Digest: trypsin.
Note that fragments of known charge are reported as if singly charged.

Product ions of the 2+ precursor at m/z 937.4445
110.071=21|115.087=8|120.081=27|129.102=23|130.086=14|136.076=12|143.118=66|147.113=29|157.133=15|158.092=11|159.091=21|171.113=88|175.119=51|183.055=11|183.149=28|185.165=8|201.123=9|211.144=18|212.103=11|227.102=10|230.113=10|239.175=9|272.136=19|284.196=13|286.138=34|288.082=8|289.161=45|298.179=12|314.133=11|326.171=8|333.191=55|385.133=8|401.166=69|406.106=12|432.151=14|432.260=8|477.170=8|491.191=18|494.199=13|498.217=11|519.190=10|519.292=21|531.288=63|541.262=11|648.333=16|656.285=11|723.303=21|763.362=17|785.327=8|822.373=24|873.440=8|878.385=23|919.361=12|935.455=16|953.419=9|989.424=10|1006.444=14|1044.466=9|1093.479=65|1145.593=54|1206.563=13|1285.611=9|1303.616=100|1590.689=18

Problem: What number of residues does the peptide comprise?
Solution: 17 residues in total.

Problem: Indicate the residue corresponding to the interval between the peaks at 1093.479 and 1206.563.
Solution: Observed difference: 113.084. Matching residue: leucine or isoleucine (L/I). Residue mass: 113.084.

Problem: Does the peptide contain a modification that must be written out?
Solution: No, nothing to report.

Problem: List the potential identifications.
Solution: AVIGDDPLSQDDESVWK - 99%

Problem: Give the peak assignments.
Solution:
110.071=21 n/a|115.087=8 n/a|120.081=27 n/a|129.102=23 y1-18|130.086=14 y1-17|136.076=12 n/a|143.118=66 a2|147.113=29 y1|157.133=15 n/a|158.092=11 n/a|159.091=21 imm(W)|171.113=88 b2|175.119=51 n/a|183.055=11 n/a|183.149=28 internal-PL-28|185.165=8 n/a|201.123=9 internal-LS|211.144=18 internal-PL|212.103=11 n/a|227.102=10 n/a|230.113=10 n/a|239.175=9 n/a|272.136=19 n/a|284.196=13 b3|286.138=34 internal-IGD|288.082=8 internal-GDD|289.161=45 n/a|298.179=12 n/a|314.133=11 n/a|326.171=8 internal-DPL|333.191=55 y2|385.133=8 internal-GDDP|401.166=69 internal-IGDD|406.106=12 n/a|432.151=14 n/a|432.260=8 y3|477.170=8 n/a|491.191=18 n/a|494.199=13 n/a|498.217=11 n/a|519.190=10 n/a|519.292=21 y4|531.288=63 n/a|541.262=11 internal-PLSQD|648.333=16 y5|656.285=11 internal-PLSQDD|723.303=21 n/a|763.362=17 y6|785.327=8 n/a|822.373=24 n/a|873.440=8 n/a|878.385=23 y7|919.361=12 n/a|935.455=16 n/a|953.419=9 n/a|989.424=10 y8-17|1006.444=14 y8|1044.466=9 n/a|1093.479=65 y9|1145.593=54 n/a|1206.563=13 y10|1285.611=9 y11-18|1303.616=100 y11|1590.689=18 y14

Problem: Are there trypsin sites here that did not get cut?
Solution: Zero missed sites.

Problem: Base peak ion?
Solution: The peak at m/z 1303.616 is assigned to y11, which represents the last 11 residues (PLSQDDESVWK), charge 1+.